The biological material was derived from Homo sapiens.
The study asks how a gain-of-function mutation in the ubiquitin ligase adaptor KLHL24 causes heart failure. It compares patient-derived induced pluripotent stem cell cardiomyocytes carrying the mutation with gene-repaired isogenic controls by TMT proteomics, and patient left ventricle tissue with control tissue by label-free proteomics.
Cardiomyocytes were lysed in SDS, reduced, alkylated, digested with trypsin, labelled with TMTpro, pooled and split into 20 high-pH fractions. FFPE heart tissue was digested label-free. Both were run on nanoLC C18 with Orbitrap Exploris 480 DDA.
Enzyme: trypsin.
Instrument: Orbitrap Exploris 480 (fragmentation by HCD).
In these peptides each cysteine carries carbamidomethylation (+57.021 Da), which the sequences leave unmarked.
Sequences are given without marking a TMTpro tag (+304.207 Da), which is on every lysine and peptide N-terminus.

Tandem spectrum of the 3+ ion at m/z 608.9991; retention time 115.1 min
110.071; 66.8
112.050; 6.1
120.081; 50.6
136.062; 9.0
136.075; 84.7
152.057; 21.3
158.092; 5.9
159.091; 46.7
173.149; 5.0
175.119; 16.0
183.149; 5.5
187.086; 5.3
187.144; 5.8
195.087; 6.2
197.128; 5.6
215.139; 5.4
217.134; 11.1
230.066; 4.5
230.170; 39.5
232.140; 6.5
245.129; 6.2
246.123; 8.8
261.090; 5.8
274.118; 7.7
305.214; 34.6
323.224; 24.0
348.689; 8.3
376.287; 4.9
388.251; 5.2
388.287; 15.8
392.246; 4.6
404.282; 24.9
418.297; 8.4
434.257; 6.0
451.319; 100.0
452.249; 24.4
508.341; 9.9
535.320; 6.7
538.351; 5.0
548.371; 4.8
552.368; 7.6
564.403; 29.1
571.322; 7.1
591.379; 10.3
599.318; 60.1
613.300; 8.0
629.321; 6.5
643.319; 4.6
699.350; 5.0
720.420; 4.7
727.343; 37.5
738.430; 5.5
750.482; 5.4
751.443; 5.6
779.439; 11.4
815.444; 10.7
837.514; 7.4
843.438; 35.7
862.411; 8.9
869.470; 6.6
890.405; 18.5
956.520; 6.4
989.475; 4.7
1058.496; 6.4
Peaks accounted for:
mz,ion
451.319,y1 +K
552.368,y2 +T
738.430,y4 +EG
869.470,y5 +M
452.249,b1 +M[Oxidation]
599.318,b2 +F
843.438,b4 +PF
956.520,b5 +I
591.379,y3-H2O
720.420,y4-H2O
535.320,b2-CH4SO
779.439,b4-CH4SO
571.322,a2
815.444,a4
120.081,immonium F
305.214,intact tag
Match: M[Oxidation]FPFIMEGTK, 0.99
Modifications: oxidation on M1
Elemental formula: C72[13C]14H135N13[15N]4O21S2
Calculated monoisotopic mass: 1823.9811 Da
Error: -3.1 ppm
Explained intensity: 37%
Bond coverage: 7 of 9
Protein: Cytoskeleton-associated protein 5 (CKAP5, Q14008)
Observed mass: 1823.975 Da
Residues the ladder does not order: P3-F4, E7-G8